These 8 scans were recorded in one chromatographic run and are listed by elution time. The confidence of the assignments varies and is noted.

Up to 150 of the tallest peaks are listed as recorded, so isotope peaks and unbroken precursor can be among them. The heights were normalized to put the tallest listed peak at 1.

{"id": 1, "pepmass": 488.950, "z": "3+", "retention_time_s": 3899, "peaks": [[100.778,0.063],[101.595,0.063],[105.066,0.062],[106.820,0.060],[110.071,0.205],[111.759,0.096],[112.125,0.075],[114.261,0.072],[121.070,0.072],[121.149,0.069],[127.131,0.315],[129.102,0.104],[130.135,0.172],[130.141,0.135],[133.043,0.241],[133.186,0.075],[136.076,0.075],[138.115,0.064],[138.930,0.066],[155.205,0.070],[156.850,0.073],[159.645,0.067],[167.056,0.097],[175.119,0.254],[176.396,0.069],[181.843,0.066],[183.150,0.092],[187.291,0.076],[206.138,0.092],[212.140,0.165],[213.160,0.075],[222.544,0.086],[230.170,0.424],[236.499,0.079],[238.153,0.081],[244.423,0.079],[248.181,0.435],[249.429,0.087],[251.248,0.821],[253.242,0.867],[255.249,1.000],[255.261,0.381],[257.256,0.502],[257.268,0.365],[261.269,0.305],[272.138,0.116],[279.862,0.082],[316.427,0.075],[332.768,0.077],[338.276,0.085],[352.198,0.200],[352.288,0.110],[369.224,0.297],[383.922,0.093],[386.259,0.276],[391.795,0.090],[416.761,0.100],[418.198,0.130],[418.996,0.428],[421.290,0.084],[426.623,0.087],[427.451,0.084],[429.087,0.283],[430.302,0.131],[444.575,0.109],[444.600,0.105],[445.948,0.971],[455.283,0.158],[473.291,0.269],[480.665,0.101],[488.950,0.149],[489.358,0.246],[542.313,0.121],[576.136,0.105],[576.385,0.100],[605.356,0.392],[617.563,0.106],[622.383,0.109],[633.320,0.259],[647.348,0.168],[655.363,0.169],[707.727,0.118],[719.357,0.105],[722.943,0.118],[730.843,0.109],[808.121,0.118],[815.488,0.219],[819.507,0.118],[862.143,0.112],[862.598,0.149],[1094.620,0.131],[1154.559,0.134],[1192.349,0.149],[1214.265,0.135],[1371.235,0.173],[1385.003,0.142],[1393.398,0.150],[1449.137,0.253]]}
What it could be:
1) (tmt)-GVSC(cam)PLPRPPR (prob. 0.85)
Formula: C61[13C]4H110N19[15N]O16S
Theoretical neutral mass: 1463.8234 Da
Intensity explained: 22%
Fragment ions:
m/z 127.13: reporter ion
m/z 130.14: reporter ion
m/z 130.14: reporter ion
m/z 133.04: C(cam) immonium
m/z 175.12: y(1)
m/z 230.17: intact tag
m/z 352.20: y(3)-NH3
m/z 369.22: y(3)
m/z 386.26: b(2)
m/z 416.76: y(7)^2
m/z 455.28: b(3)-H2O
m/z 473.29: b(3)
m/z 488.95: parent^3
m/z 605.36: y(5)-NH3
m/z 622.38: y(5)
m/z 633.32: b(4)
m/z 815.49: y(7)-NH3

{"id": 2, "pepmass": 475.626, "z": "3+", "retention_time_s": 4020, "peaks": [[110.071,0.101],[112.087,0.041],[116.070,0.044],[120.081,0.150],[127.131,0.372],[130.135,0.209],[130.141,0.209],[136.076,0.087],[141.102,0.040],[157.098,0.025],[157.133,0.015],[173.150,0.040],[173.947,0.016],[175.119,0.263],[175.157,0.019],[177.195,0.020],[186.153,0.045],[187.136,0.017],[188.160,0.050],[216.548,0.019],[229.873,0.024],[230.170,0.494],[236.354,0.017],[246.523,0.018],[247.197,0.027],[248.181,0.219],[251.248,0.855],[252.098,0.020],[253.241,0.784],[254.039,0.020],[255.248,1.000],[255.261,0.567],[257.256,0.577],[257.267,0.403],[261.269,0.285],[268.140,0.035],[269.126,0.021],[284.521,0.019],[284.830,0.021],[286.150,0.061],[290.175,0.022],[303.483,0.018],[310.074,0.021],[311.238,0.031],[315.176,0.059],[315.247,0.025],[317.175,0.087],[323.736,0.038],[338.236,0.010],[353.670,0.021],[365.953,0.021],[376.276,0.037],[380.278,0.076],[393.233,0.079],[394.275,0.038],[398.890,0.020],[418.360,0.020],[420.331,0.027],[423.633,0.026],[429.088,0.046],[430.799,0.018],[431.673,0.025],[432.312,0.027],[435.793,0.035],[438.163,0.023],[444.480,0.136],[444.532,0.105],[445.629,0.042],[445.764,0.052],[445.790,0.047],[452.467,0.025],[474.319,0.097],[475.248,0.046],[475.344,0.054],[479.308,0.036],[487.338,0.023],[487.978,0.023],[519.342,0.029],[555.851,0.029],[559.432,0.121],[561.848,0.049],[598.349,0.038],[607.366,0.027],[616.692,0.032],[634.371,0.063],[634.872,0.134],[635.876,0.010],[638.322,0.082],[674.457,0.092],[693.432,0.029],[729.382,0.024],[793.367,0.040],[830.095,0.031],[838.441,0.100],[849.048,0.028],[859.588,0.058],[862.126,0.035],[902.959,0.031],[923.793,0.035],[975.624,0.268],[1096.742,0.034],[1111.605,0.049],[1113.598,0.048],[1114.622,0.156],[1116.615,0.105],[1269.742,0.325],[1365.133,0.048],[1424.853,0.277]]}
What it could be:
1) (tmt)-K(tmt)SITSFQR (prob. 0.70)
Fragment ions:
m/z 112.09: R-NH3 immonium
m/z 120.08: F immonium
m/z 127.13: reporter ion
m/z 130.14: reporter ion
m/z 130.14: reporter ion
m/z 175.12: y(1)
m/z 230.17: intact tag
m/z 286.15: y(2)-NH3
m/z 394.28: b(3)^2
m/z 435.79: b(4)-H2O^2
m/z 479.31: b(5)-H2O^2
m/z 559.43: a(1)
m/z 561.85: b(6)^2
m/z 638.32: y(5)
m/z 674.46: b(2)
m/z 838.44: y(7)
m/z 975.62: b(5)
m/z 1424.85: parent

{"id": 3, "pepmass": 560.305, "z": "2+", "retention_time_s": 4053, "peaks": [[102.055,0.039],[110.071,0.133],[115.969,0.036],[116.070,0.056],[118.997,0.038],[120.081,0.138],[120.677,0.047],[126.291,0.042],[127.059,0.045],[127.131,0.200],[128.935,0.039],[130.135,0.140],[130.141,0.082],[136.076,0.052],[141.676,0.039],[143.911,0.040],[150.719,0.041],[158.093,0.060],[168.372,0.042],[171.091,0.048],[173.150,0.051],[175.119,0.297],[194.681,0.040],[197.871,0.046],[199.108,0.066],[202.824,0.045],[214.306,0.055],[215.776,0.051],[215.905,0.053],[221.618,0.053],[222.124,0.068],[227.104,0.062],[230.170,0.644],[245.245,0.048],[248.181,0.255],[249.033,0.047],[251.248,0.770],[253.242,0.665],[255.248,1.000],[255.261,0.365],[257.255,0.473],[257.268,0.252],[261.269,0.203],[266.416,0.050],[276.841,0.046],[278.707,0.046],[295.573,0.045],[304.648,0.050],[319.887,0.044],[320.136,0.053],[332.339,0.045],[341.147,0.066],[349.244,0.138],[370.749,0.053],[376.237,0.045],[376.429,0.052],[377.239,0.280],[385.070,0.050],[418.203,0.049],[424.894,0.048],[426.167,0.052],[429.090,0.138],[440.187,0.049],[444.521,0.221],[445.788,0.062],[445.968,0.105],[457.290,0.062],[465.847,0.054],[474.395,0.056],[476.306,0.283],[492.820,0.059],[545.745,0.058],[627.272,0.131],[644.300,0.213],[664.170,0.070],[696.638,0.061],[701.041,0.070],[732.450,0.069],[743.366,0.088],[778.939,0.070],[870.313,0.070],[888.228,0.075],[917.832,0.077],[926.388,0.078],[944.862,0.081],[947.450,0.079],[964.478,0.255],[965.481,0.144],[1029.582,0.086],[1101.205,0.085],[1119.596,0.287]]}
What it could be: unidentified

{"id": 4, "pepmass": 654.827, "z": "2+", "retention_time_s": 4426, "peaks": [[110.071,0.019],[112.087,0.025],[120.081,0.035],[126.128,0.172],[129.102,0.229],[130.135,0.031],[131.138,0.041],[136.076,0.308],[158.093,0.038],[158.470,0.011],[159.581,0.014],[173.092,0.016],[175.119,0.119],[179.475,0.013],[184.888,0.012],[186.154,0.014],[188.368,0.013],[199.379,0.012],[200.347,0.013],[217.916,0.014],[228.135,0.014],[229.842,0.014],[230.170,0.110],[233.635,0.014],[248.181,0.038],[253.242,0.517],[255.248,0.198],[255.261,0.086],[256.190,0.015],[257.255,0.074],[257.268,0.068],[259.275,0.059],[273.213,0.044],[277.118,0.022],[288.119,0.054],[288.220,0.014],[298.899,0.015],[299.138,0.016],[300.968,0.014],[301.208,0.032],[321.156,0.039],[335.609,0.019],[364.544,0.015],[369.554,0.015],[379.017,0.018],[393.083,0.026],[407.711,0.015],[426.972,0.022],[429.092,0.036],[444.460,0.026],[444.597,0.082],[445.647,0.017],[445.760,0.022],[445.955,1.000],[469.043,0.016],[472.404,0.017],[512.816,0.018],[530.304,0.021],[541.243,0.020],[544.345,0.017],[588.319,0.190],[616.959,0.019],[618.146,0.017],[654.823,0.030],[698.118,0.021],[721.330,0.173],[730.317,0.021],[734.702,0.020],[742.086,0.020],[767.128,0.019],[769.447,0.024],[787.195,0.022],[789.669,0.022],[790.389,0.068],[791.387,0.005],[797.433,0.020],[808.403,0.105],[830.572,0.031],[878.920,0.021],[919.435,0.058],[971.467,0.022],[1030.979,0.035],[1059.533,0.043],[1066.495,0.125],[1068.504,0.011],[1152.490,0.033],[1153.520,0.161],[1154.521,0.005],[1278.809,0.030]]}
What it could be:
1) (tmt)-ATADYGYYR (prob. 0.65)
Fragment ions:
m/z 112.09: R-NH3 immonium
m/z 126.13: reporter ion
m/z 130.14: reporter ion
m/z 131.14: reporter ion
m/z 136.08: Y immonium
m/z 158.09: y(1)-NH3
m/z 175.12: y(1)
m/z 230.17: intact tag
m/z 273.21: a(1)
m/z 288.12: TAD internal
m/z 301.21: b(1)
m/z 321.16: y(2)-NH3
m/z 541.24: y(4)-NH3
m/z 588.32: b(4)
m/z 654.82: parent^2
m/z 721.33: y(5)
m/z 790.39: b(6)-H2O
m/z 791.39: b(6)-H2O 13C
m/z 808.40: b(6)
m/z 971.47: b(7)

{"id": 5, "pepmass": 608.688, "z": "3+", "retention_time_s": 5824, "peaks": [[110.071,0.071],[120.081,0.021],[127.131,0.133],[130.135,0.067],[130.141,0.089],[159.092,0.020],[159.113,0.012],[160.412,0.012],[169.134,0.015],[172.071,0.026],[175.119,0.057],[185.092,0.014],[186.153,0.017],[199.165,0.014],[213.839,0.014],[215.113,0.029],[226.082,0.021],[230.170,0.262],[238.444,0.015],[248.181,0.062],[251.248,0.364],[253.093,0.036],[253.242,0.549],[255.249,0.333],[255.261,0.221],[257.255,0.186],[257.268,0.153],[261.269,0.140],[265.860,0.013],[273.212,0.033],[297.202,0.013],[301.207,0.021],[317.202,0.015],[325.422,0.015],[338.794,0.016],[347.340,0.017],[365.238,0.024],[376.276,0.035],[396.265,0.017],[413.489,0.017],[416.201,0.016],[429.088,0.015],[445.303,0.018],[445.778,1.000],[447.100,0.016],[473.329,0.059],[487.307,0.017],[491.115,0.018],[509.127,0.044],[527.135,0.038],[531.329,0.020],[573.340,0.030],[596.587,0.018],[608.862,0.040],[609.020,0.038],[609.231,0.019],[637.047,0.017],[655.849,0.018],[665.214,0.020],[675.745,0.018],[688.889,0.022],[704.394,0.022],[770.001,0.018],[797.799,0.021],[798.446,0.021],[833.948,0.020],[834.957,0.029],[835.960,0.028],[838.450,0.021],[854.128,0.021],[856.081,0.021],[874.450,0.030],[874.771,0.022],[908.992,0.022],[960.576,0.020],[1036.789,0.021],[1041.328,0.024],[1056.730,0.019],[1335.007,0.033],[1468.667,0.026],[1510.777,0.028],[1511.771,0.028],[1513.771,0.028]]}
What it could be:
1) (tmt)-AFWEK(tmt)C(cam)APK(tmt) (prob. 0.80)
Fragment ions:
m/z 120.08: F immonium
m/z 127.13: reporter ion
m/z 130.14: reporter ion
m/z 130.14: reporter ion
m/z 159.09: W immonium
m/z 230.17: intact tag
m/z 273.21: a(1)
m/z 301.21: b(1)
m/z 376.28: y(1)
m/z 473.33: y(2)
m/z 531.33: y(5)^2
m/z 688.89: y(7)^2
m/z 704.39: y(4)

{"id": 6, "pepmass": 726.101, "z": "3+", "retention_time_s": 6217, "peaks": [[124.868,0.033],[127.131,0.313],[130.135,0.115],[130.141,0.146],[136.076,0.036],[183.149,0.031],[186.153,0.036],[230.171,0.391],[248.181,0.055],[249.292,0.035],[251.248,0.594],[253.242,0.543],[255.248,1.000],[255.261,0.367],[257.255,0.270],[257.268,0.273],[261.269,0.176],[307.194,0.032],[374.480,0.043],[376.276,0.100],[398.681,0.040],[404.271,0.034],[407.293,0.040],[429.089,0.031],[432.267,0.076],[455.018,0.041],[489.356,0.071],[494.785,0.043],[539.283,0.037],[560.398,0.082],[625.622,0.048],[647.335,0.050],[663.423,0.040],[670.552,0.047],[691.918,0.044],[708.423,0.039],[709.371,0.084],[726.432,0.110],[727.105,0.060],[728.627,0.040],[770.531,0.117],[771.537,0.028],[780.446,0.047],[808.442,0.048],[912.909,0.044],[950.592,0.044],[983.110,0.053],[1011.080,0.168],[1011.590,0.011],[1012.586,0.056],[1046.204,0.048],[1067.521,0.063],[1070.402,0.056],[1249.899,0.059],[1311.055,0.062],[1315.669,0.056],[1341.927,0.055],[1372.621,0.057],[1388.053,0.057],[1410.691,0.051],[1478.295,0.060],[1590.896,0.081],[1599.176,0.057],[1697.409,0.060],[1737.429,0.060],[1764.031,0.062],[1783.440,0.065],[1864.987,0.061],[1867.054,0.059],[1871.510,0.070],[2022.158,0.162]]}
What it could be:
1) (tmt)-TTYGGVSGNAIRPIALK(tmt) (prob. 0.90)
Formula: C92[13C]8H168N24[15N]2O27
Theoretical neutral mass: 2175.2781 Da
Intensity explained: 22%
Fragment ions:
m/z 127.13: reporter ion
m/z 130.14: reporter ion
m/z 130.14: reporter ion
m/z 136.08: Y immonium
m/z 230.17: intact tag
m/z 376.28: y(1)
m/z 404.27: a(2)
m/z 432.27: b(2)
m/z 489.36: y(2)
m/z 560.40: y(3)
m/z 709.37: b(5)
m/z 770.53: y(5)
m/z 771.54: y(5) 13C
m/z 780.45: a(6)
m/z 808.44: b(6)

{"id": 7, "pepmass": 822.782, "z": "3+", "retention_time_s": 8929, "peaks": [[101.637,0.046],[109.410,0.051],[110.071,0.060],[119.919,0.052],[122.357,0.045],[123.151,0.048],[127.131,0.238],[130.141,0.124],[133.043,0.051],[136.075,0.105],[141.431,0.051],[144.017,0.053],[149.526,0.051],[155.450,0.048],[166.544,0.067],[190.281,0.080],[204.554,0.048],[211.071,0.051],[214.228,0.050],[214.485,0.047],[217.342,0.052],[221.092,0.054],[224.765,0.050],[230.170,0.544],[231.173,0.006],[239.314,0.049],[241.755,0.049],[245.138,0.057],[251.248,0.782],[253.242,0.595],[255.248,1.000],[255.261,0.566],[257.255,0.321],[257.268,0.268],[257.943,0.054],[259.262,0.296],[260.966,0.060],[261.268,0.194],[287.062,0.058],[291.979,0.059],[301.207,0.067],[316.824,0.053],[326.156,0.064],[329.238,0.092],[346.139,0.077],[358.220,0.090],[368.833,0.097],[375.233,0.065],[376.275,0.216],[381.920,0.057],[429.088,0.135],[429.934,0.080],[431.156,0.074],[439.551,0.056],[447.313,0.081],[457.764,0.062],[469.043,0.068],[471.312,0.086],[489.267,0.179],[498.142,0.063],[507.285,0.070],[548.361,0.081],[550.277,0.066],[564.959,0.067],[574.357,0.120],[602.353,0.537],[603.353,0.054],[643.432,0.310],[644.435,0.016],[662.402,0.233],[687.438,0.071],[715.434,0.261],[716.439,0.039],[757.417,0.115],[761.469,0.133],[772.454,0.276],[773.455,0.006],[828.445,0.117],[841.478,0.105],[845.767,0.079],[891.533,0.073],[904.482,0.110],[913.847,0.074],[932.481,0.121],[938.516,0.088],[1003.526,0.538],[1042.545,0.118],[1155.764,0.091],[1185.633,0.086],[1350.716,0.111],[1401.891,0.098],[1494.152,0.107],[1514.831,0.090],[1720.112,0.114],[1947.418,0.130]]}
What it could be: no confident match

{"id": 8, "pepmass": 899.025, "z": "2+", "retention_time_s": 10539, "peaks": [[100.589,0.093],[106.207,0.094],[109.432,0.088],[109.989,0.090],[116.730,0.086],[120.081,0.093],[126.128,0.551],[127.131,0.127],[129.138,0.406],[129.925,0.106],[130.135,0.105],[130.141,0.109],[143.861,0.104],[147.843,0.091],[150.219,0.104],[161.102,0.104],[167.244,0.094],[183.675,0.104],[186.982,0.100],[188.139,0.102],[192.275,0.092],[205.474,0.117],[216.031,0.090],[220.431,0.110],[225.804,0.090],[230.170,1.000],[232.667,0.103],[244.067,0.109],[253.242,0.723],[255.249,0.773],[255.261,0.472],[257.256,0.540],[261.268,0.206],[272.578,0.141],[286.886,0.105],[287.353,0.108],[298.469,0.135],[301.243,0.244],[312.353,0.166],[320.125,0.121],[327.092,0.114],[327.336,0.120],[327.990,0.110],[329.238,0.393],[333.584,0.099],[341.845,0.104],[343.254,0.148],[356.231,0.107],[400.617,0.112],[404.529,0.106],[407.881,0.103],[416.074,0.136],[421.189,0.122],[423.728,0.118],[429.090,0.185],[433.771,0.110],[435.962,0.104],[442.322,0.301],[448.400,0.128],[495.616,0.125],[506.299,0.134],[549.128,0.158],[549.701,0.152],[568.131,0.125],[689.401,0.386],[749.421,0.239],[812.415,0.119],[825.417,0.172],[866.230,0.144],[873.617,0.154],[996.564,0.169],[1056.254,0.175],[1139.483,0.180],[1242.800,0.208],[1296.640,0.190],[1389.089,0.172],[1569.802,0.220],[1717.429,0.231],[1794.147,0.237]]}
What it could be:
1) (tmt)-VIFC(cam)VFLPTDK(tmt) (prob. 0.40)
Fragment ions:
m/z 120.08: F immonium
m/z 126.13: reporter ion
m/z 127.13: reporter ion
m/z 129.14: reporter ion
m/z 130.14: reporter ion
m/z 130.14: reporter ion
m/z 230.17: intact tag
m/z 301.24: a(1)
m/z 329.24: b(1)
m/z 442.32: b(2)
m/z 689.40: y(4)
m/z 749.42: b(4)

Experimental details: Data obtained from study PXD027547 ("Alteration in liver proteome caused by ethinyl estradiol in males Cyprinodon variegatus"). The sample under study is from Cyprinodon variegatus. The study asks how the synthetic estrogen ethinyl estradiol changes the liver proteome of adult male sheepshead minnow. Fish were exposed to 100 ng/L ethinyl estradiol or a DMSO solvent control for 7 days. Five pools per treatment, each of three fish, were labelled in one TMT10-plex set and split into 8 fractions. Digestion was done with trypsin. These spectra were measured on LTQ Orbitrap Elite.